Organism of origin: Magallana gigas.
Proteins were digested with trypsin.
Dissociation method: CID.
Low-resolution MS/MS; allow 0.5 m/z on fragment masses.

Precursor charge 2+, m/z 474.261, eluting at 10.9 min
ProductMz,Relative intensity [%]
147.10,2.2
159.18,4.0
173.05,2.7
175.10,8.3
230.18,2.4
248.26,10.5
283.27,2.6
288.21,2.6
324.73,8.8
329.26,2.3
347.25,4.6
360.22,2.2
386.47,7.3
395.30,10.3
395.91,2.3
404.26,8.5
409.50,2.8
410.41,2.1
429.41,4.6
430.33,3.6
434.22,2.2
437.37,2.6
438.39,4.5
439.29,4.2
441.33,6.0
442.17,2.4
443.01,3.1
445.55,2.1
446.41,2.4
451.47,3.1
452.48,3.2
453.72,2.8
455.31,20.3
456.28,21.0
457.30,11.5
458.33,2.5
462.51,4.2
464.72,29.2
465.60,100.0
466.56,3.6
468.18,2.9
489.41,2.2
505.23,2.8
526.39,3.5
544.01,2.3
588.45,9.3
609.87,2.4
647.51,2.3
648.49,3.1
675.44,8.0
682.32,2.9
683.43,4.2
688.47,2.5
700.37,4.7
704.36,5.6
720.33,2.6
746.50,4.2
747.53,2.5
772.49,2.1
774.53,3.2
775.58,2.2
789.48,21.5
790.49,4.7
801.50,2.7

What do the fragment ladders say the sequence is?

The neutral mass is 946.507 Da for the 2+ precursor at m/z 474.261.

y series, read from the C-terminus, starting from water plus a proton (19.018):
y1 147.10: +128.08 = K/Q
y2 248.26: +101.16 = T
y3 347.25: +98.99 = V
y4 404.26: +57.01 = G
y6 588.45: +184.19 = a mass that would fit A + L/I, or P + S
y7 675.44: +86.99 = S
y8 789.48: +114.04 = N
From the last y ion to the intact peptide (MH+): 158.03 = a mass that would fit A + S, or G + T

The b ladder begins at 1.007 (a proton) and is read from the N-terminus:
b2 159.18: +158.17 = a mass that would fit A + S, or G + T
b4 360.22: +201.04 = a mass that would fit N + S
b ion 700.37: +340.15 = a stretch that the mass alone does not identify
b ion 801.50: +101.13 = T
Beyond the last b ion, up to the whole peptide (MH+, less water): 128.00 = K/Q

Reading, N- to C-terminus: {158.17}NS{184.19}GVT(K/Q) (unresolved stretches are given as masses).

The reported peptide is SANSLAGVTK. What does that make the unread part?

158.17 = SA (calculated 158.069)
184.19 = LA (calculated 184.121)
Whole peptide: calculated 946.508 Da, measured 946.507.

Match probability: 99%
Fragment ions:
- 147.10: y1
- 159.18: b2
- 230.18: y2-H2O
- 248.26: y2
- 347.25: y3
- 360.22: b4
- 395.30: y8 2+
- 404.26: y4
- 455.31: b5-H2O
- 456.28: b5-NH3
- 465.60: p-H2O 2+
- 526.39: b6-H2O
- 588.45: y6
- 675.44: y7
- 682.32: b8-H2O
- 683.43: b8-NH3
- 700.37: b8
- 772.49: y8-NH3
- 789.48: y8
- 790.49: y8 isotope
- 801.50: b9